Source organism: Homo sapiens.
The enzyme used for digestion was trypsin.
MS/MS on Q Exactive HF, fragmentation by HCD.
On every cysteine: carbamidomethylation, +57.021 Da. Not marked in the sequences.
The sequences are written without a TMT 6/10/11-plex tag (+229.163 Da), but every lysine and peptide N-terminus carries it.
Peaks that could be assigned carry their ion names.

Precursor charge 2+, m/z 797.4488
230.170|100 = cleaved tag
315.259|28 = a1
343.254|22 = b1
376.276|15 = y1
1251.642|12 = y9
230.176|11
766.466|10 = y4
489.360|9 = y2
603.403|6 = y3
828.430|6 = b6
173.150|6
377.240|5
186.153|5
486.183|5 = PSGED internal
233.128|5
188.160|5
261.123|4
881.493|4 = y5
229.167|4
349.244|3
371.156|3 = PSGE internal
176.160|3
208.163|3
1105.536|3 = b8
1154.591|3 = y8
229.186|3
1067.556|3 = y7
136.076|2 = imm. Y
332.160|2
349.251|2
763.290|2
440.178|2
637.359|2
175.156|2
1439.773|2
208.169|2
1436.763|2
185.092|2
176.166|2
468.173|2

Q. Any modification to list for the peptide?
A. None to report.

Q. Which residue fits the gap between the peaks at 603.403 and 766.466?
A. The observed gap, 163.063, agrees with the residue mass of tyrosine (Y), 163.063.

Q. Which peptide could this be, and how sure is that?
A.
  LPSGEDYNLK, probability 0.99